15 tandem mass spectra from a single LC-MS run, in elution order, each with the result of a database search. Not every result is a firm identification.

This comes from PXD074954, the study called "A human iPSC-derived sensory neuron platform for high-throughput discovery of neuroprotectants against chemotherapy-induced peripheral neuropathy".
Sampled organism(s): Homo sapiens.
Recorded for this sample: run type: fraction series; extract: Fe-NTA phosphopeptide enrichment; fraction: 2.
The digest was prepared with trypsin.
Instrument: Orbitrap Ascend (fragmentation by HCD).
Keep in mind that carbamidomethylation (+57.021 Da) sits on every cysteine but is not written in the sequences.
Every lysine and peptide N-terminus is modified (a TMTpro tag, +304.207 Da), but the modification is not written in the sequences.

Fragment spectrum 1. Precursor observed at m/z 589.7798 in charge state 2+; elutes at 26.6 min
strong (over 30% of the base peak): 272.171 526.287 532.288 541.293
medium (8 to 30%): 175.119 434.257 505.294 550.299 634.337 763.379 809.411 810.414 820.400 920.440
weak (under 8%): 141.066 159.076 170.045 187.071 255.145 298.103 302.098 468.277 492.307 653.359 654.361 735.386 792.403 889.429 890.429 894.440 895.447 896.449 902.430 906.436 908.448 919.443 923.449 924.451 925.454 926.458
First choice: YGQSS[Phospho]PR [high]
Calculated mass: 1177.5453 Da
Share of listed intensity explained: 14%
Bonds covered: 4 of 6
Protein's organism: Homo sapiens
Fragment ions:
y1	175.12
y2	272.17
b1	468.28
b3	653.36
y2-NH3	255.15
b5-H3PO4	809.41

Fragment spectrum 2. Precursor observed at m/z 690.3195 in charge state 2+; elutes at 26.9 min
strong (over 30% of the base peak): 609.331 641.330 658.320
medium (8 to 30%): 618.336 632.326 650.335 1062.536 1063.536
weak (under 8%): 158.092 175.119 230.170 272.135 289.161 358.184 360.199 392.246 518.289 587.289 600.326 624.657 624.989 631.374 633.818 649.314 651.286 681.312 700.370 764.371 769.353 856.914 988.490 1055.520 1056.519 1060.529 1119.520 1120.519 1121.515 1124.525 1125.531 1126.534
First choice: SGS[Phospho]ISGM[Oxidation]AGGR [high]
Calculated mass: 1378.6237 Da
Share of listed intensity explained: 36%
Bonds covered: 6 of 10
Protein's organism: Homo sapiens
Fragment ions:
y1	175.12
y3	289.16
y4	360.20
y7	651.29
y8	764.37
b1	392.25
y1-NH3	158.09
y3-NH3	272.14
y7-CH4SO	587.29
y8-CH4SO	700.37
b3-H3PO4	518.29
b4-H3PO4	631.37
parent-H3PO4^2	641.33
parent-CH4SO^2	658.32
parent-H2O^2	681.31

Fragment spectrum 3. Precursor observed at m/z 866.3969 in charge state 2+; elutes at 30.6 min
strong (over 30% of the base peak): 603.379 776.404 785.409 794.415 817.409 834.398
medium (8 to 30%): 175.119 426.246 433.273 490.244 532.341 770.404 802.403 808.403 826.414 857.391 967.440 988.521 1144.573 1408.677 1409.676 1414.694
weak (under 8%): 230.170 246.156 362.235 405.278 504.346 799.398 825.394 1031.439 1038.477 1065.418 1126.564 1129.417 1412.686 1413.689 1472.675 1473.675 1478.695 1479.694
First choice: GAVAPCQSS[Phospho]PM[Oxidation]AR [high] / GAVAPCQS[Phospho]SPM[Oxidation]AR [very low]
Calculated mass: 1730.7806 Da
Share of listed intensity explained: 49%
Bonds covered: 8 of 12
Protein's organism: Homo sapiens
Fragment ions under the best match:
y1	175.12
y2	246.16
y4	490.24
y9	1129.42
b1	362.24
b2	433.27
b3	532.34
b4	603.38
b7	988.52
y4-CH4SO	426.25
y9-H3PO4	1031.44
y9-CH4SO	1065.42
b9-H3PO4	1144.57
a2	405.28
a3	504.35
parent-H3PO4^2	817.41
parent-CH4SO^2	834.40
parent-H2O^2	857.39

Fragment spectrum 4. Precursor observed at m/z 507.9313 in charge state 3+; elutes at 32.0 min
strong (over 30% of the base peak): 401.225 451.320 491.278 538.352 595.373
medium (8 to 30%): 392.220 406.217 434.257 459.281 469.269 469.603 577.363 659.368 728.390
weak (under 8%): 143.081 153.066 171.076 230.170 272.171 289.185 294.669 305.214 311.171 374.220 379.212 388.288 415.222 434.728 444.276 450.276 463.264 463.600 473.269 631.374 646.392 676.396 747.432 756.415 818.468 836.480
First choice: EGPAS[Phospho]TGSK [high] / EGPAST[Phospho]GSK [very low]
Calculated mass: 1520.7733 Da
Share of listed intensity explained: 60%
Bonds covered: 6 of 8
Protein's organism: Homo sapiens
Fragment ions under the best match:
y1	451.32
y2	538.35
y3	595.37
b1	434.26
b2	491.28
b4	659.37
y3-H2O	577.36
y3-H2O^2	289.19
y6-H3PO4	836.48
b2-H2O	473.27
b5-H3PO4	728.39
a4	631.37
cleaved tag	305.21

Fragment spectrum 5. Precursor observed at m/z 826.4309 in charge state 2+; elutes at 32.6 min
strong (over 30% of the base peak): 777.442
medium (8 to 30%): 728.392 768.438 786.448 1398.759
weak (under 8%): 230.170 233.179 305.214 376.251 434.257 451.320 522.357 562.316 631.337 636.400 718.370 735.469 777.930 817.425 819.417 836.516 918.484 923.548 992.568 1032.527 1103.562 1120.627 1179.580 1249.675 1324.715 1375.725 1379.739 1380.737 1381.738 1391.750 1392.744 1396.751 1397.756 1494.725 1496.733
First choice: EQS[Phospho]STVNAK [very high]
Calculated mass: 1650.8475 Da
Share of listed intensity explained: 58%
Bonds covered: 8 of 8
Protein's organism: Homo sapiens
Fragment ions:
y1	451.32
y2	522.36
y3	636.40
y4	735.47
y5	836.52
y6	923.55
b1	434.26
b2	562.32
y7-H3PO4	992.57
y8-H3PO4	1120.63
b3-H3PO4	631.34
b4-H3PO4	718.37
b5-H3PO4	819.42
b6-H3PO4	918.48
b7-H3PO4	1032.53
b8-H3PO4	1103.56
parent-H3PO4^2	777.44
parent-H2O^2	817.43
cleaved tag	305.21

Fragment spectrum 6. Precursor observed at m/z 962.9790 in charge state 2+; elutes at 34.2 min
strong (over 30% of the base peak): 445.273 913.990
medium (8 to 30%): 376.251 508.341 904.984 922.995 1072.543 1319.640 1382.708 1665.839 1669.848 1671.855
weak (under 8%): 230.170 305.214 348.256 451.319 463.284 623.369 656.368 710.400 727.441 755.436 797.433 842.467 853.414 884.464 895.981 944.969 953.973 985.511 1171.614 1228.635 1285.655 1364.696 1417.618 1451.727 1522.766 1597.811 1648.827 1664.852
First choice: AS[Phospho]PGGVSTSSSDGK [very high]
Calculated mass: 1923.9436 Da
Share of listed intensity explained: 76%
Bonds covered: 13 of 13
Protein's organism: Homo sapiens
Fragment ions:
y1	451.32
y2	508.34
y3	623.37
y4	710.40
y5	797.43
y6	884.46
y7	985.51
y8	1072.54
y9	1171.61
y10	1228.64
y11	1285.66
y12	1382.71
b1	376.25
b6	853.41
b12	1417.62
y12-H2O	1364.70
y13-H3PO4	1451.73
b2-H3PO4	445.27
b5-H3PO4	656.37
b6-H3PO4	755.44
b7-H3PO4	842.47
b12-H3PO4	1319.64
a1	348.26
parent-H3PO4^2	913.99
parent-H2O^2	953.97
cleaved tag	305.21

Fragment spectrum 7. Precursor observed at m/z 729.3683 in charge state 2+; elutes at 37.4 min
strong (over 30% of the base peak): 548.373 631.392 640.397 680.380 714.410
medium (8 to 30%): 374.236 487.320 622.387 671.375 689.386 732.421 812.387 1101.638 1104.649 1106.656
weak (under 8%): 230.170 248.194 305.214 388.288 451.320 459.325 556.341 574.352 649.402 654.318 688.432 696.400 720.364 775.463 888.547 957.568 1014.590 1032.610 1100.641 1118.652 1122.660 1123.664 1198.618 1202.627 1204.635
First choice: S[Phospho]LSGT[Phospho]PK [very high]
Calculated mass: 1456.7225 Da
Share of listed intensity explained: 40%
Bonds covered: 2 of 6
Protein's organism: Homo sapiens
Fragment ions:
y1	451.32
y2	548.37
y4-H3PO4	688.43
y5-H3PO4	775.46
y6-H3PO4	888.55
b2-H3PO4	487.32
b3-H3PO4	574.35
b3-H2O	654.32
b5-H3PO4	812.39
parent-H3PO4^2	680.38
parent-H2O^2	720.36
cleaved tag	305.21

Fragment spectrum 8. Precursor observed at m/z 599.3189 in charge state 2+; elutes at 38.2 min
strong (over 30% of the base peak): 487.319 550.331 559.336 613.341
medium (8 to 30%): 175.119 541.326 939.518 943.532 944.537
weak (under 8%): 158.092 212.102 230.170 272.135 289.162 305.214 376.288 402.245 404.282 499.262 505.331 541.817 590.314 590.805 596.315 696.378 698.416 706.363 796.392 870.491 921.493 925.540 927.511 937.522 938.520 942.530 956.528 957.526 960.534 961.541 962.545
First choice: VT[Phospho]PNLNR [very high]
Calculated mass: 1196.6239 Da
Share of listed intensity explained: 59%
Bonds covered: 5 of 6
Protein's organism: Homo sapiens
Fragment ions:
y1	175.12
y2	289.16
y3	402.25
y5	613.34
b1	404.28
b4	796.39
y1-NH3	158.09
y2-NH3	272.14
y4-NH3	499.26
y5-NH3	596.32
y6-H3PO4	696.38
b2-H3PO4	487.32
b4-H3PO4	698.42
b6-H3PO4	925.54
a1	376.29
parent-H3PO4^2	550.33
parent-H2O^2	590.31
parent-NH3^2	590.81
int. PN	212.10
cleaved tag	305.21

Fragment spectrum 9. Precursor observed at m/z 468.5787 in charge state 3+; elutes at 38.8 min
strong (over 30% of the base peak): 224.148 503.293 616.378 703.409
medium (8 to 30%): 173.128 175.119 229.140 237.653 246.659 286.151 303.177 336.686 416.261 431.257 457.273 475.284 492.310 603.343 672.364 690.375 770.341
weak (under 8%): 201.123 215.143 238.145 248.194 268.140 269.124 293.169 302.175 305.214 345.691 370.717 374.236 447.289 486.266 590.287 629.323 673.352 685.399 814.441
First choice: S[Phospho]TQSLSLQR [high] / ST[Phospho]QSLSLQR [very low]
Calculated mass: 1402.7142 Da
Share of listed intensity explained: 64%
Bonds covered: 6 of 8
Protein's organism: Homo sapiens
Fragment ions under the best match:
y1	175.12
y2	303.18
y3	416.26
y4	503.29
y5	616.38
y6	703.41
y2-NH3	286.15
y4-NH3	486.27
y6-H2O	685.40
y7-NH3	814.44
b2-H3PO4	475.28
b3-H3PO4	603.34
b4-H3PO4	690.38
b4-H2O	770.34
int. SL-CO	173.13
int. SL	201.12
cleaved tag	305.21

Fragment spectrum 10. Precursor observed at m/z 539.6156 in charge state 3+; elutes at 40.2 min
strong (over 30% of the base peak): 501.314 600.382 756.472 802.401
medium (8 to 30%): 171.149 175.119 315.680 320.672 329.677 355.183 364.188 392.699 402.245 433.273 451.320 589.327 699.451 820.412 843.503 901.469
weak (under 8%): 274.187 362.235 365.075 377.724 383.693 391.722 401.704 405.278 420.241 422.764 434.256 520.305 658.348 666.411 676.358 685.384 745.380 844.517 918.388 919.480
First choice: GASS[Phospho]SSGVVVQVR [low] / GASSS[Phospho]SGVVVQVR [very low]
Protein's organism: Homo sapiens
Fragment ions under the best match:
y1	175.12
y2	274.19
y3	402.25
y4	501.31
y5	600.38
y6	699.45
y7	756.47
y8	843.50
b1	362.24
b2	433.27
b3	520.31
b7	918.39
b4-H3PO4	589.33
b5-H3PO4	676.36
b7-H3PO4	820.41
b8-H3PO4	919.48
a2	405.28

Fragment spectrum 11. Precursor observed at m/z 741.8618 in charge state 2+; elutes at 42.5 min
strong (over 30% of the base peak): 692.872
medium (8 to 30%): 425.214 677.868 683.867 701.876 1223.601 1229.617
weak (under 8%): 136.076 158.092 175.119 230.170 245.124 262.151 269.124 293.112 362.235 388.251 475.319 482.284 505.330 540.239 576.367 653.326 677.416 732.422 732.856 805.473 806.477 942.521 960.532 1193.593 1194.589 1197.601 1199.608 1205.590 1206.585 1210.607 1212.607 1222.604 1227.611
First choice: GLTS[Phospho]SIDYSR [low] / GLTSS[Phospho]IDYSR [low]
Protein's organism: Homo sapiens
Fragment ions under the best match:
y1	175.12
y2	262.15
y3	425.21
y4	540.24
y5	653.33
b1	362.24
b2	475.32
b3	576.37
y1-NH3	158.09
y2-NH3	245.12
b5-H3PO4	732.42
b7-H3PO4	960.53
parent-H3PO4^2	692.87
parent-H2O^2	732.86
imm(Y)	136.08

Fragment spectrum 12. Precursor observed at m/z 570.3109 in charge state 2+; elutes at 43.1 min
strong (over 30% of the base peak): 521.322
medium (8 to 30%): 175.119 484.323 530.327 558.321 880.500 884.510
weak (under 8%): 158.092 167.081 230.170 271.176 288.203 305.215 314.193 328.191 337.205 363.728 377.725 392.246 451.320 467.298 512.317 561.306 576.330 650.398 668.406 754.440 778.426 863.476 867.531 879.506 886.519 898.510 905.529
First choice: SPS[Phospho]PVLR [high]
Calculated mass: 1138.6072 Da
Share of listed intensity explained: 71%
Bonds covered: 4 of 6
Protein's organism: Homo sapiens
Fragment ions:
y1	175.12
y2	288.20
y4	484.32
b1	392.25
y1-NH3	158.09
y2-NH3	271.18
y4-NH3	467.30
y6-H3PO4	650.40
b3-H3PO4	558.32
b5-H3PO4	754.44
b6-H3PO4	867.53
parent-H3PO4^2	521.32
parent-H2O^2	561.31
cleaved tag	305.22

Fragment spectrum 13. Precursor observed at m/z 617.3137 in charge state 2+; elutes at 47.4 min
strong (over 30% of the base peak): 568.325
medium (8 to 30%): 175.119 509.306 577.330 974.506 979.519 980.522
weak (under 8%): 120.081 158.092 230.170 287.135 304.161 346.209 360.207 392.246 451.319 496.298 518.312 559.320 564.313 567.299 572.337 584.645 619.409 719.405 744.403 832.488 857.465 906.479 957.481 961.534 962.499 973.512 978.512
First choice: SPT[Phospho]FLER [high] / S[Phospho]PTFLER [very low]
Calculated mass: 1232.6127 Da
Share of listed intensity explained: 60%
Bonds covered: 4 of 6
Protein's organism: Homo sapiens
Fragment ions under the best match:
y1	175.12
y2	304.16
y4	564.31
b1	392.25
y1-NH3	158.09
y2-NH3	287.14
y6-H3PO4	744.40
b3-H3PO4	572.34
b4-H3PO4	719.41
b5-H3PO4	832.49
b6-H3PO4	961.53
parent-H3PO4^2	568.33
imm(F)	120.08

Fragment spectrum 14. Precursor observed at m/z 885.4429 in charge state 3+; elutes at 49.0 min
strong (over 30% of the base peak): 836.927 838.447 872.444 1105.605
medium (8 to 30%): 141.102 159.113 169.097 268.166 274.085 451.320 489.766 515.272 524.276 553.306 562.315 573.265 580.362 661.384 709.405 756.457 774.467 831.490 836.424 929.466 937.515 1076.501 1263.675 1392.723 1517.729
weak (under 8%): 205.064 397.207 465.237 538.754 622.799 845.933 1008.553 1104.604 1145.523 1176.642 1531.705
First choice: TS[Phospho]SVLGM[Oxidation]SVESAPAVEEEK [low] / TSS[Phospho]VLGM[Oxidation]SVESAPAVEEEK [very low] / T[Phospho]SSVLGM[Oxidation]SVESAPAVEEEK [very low]
Protein's organism: Homo sapiens
Fragment ions under the best match:
y1	451.32
y2	580.36
y3	709.41
y4	838.45
y5	937.52
y6	1008.55
y7	1105.61
y7^2	553.31
y8	1176.64
y9	1263.68
y10	1392.72
b2	573.27
b5	872.44
b6	929.47
b7	1076.50
b3-H3PO4	562.32
b4-H3PO4	661.38
b5-H3PO4	774.47
b6-H3PO4	831.49
b8-H2O	1145.52
b12-H2O	1531.71
int. AP-CO	141.10
int. AP	169.10
int. GM[Oxidation]	205.06
int. PAV	268.17
int. PAVE	397.21

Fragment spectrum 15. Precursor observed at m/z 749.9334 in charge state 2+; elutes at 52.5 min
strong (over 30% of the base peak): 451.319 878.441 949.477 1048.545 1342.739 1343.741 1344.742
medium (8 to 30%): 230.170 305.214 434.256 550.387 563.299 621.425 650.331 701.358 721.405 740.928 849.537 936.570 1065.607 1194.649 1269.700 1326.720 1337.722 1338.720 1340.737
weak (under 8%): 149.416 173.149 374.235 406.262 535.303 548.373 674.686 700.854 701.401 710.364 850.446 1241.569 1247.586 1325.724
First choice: EESVEAVK [very high]
Calculated mass: 1497.8536 Da
Share of listed intensity explained: 45%
Bonds covered: 6 of 7
Protein's organism: Homo sapiens
Fragment ions:
y1	451.32
y2	550.39
y3	621.43
y5	849.54
y6	936.57
y7	1065.61
b1	434.26
b2	563.30
b3	650.33
b5	878.44
b6	949.48
b7	1048.55
a1	406.26
a2	535.30
a5	850.45
parent-H2O^2	740.93
cleaved tag	305.21